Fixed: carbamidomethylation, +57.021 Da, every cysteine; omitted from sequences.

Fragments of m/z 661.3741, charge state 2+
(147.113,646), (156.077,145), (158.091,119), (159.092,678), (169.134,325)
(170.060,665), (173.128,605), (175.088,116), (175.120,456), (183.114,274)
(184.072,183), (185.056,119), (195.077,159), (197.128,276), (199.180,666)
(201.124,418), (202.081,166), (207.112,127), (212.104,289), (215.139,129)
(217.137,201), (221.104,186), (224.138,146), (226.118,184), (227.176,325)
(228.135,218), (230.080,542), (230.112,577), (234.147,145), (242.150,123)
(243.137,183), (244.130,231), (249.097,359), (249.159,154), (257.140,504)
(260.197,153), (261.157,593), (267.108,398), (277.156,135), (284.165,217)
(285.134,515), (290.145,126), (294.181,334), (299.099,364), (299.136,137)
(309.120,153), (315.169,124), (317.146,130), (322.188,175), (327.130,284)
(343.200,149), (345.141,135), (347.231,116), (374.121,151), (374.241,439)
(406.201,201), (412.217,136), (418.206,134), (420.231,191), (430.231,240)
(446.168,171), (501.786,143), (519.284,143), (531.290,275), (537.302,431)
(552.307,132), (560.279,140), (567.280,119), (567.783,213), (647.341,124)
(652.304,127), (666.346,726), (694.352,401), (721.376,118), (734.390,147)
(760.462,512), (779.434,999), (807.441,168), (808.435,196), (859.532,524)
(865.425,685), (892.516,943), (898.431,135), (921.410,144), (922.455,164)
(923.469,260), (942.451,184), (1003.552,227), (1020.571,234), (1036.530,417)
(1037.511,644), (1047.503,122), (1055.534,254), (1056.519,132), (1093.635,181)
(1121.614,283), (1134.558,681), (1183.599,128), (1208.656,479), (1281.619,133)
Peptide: ISTQLIEYLNK
Match confidence: 0.99
Other contenders: -
Mods: none | Molecular formula: C60H100N14O19 | Precursor mass error: +3.6 ppm | Explained intensity: 31% | Bond coverage: 10 of 10 | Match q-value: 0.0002 | Observed mass: 1320.734 Da | Order not fixed by the main ion series: none
Fragment annotation:
147.11 → y1+
261.16 → y2+
374.24 → y3+
537.30 → y4+
666.35 → y5+
779.43 → y6+
892.52 → y7+
1020.57 → y8+
1121.61 → y9+
1208.66 → y10+
201.12 → b2+
430.23 → b4+
244.13 → y2-NH3+
1003.55 → y8-NH3+
501.79 → y8-H2O++
552.31 → y9-H2O++
183.11 → b2-H2O+
412.22 → b4-H2O+
173.13 → a2+
299.14 → internal STQ-H2O
317.15 → internal STQ
343.20 → internal TQL
406.20 → internal IEY
519.28 → internal LIEY

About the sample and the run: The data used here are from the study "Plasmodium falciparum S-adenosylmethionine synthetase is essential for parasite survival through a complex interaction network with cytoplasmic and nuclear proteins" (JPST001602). Recorded for this sample: organism: Plasmodium falciparum; strain: NF54; extract: streptavidin pull-down of biotinylated proteins; method: nanoLC-MS/MS Orbitrap Exploris 480 DDA positive mode. Proteins were cut into peptides with trypsin. Fragmentation method: HCD.